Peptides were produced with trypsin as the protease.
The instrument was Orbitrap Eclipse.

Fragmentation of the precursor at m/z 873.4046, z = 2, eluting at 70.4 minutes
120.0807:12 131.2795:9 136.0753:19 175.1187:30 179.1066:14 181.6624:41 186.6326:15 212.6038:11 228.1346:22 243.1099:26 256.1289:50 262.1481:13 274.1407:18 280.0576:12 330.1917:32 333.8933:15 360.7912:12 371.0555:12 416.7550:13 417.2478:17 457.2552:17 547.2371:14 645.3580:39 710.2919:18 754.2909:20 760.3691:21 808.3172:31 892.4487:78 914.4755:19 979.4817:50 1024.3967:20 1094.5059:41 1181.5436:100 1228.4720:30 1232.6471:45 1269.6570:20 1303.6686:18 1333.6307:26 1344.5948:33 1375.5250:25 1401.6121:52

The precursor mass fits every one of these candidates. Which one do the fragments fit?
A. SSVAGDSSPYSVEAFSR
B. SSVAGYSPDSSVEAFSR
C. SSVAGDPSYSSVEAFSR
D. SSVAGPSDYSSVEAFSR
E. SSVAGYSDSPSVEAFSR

Choice E, SSVAGYSDSPSVEAFSR.

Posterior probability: 99%
Peak assignments: y11+ at 1181.5436 | y8+ at 892.4487 | y13+ at 1401.6121 | y9+ at 979.4817 | b3-H2O+ at 256.1289 | y10+ at 1094.5059 | y12+ at 1344.5948 | y1+ at 175.1187 | VAG internal at 228.1346 | Imm-Y at 136.0753 | b3+ at 274.1407 | y2+ at 262.1481 | Imm-F at 120.0807